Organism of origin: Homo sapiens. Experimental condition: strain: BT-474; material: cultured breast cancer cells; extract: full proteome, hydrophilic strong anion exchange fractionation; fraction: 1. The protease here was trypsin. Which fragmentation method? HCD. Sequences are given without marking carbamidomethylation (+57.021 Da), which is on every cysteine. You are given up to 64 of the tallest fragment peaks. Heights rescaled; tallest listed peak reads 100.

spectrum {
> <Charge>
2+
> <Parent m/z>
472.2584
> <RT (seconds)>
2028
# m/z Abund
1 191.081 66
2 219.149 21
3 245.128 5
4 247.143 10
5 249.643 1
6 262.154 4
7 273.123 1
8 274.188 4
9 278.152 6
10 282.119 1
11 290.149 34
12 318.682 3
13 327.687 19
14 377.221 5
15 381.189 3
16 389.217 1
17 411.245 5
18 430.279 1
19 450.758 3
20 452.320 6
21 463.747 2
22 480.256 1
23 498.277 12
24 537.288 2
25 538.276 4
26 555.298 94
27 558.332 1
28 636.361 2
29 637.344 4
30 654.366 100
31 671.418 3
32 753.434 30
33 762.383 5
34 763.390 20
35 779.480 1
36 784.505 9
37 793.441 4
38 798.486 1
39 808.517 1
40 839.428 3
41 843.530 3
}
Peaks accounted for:
191.081 b1
249.643 y4²⁺
262.154 a2
274.188 y2
278.152 y5²⁺
282.119 int GSH
290.149 b2
318.682 y6-H2O²⁺
327.687 y6²⁺
377.221 y7²⁺
381.189 int VGSH
389.217 b3
411.245 y3
463.747 precursor-NH3²⁺
498.277 y4
537.288 y5-H2O
538.276 y5-NH3
555.298 y5
636.361 y6-H2O
637.344 y6-NH3
654.366 y6
753.434 y7
Peptide candidates:
1. [Carbamyl]-FVVGSHVR - firm
Modified residues: carbamylation on the N-terminus | Precursor error: -1.4 ppm | Matched intensity: 80% | Bonds covered: 6 of 7 | Protein: DNA replication licensing factor MCM2 (MCM2, P49736) | Taxon: Homo sapiens | Measured neutral mass: 942.502 Da | Order not fixed by the main ion series: V7-R8